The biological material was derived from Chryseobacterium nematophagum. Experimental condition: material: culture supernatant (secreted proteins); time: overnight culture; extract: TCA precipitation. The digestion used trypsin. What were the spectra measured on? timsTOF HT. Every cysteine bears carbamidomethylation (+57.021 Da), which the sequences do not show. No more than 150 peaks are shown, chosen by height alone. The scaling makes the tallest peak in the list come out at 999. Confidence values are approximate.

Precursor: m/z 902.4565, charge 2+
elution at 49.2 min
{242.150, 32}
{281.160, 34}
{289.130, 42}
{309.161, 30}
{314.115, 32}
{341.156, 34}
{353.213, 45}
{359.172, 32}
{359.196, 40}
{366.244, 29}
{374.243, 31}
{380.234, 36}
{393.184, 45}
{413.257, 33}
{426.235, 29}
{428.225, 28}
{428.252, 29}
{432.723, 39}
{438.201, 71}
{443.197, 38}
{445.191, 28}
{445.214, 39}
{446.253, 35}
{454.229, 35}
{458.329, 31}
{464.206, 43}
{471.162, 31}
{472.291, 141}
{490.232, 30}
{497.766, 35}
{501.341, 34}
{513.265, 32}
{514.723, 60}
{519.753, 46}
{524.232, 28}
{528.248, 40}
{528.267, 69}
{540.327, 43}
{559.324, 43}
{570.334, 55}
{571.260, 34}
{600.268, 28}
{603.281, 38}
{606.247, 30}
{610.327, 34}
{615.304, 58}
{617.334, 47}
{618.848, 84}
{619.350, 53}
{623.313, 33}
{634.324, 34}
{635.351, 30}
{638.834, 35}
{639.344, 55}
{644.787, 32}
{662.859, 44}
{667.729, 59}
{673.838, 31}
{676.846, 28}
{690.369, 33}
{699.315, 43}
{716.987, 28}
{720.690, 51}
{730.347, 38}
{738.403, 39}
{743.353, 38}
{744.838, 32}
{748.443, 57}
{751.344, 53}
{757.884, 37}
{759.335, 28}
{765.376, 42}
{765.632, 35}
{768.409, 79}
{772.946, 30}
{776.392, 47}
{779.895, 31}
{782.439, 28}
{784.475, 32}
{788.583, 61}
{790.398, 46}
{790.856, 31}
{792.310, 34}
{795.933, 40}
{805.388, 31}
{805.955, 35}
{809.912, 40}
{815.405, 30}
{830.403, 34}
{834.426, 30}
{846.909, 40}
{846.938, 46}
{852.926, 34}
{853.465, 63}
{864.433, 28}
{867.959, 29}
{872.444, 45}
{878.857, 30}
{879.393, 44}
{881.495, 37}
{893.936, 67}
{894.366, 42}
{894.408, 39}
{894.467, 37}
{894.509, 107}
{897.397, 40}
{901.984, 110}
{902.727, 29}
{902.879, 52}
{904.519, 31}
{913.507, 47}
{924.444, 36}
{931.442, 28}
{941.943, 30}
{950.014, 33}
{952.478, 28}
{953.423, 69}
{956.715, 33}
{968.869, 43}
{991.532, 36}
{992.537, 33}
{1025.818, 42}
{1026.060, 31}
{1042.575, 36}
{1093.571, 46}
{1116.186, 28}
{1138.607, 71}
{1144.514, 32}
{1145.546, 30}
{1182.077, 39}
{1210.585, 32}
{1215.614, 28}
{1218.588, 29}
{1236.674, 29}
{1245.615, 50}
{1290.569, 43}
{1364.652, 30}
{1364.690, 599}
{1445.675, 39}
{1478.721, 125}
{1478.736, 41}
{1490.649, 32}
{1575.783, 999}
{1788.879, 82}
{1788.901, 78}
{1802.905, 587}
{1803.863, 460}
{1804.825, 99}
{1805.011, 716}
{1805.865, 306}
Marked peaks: 472.291 -> y4, 635.351 -> y5, 748.443 -> y6, 991.532 -> y8, 1138.607 -> y9, 634.324 -> y10²⁺, 1364.690 -> y11, 1478.721 -> y12, 1575.783 -> y13, 1445.675 -> b12, 617.334 -> y5-H2O, 673.838 -> y11-H2O²⁺, 779.895 -> y13-NH3²⁺, 893.936 -> parent-NH3²⁺, 438.201 -> PNPE internal, 699.315 -> PNPEFN internal, 730.347 -> PEFNEI internal, 992.537 -> y8 iso1
Assignment: DIPNPEFNEIYLSPR
Certainty: high
Modified residues: none
Share of listed intensity explained: 26%
Bonds covered: 10 of 14
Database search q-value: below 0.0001
Measured neutral mass: 1802.898 Da
Stretches of unproven order: D1-I2, N8-E9, S13-R15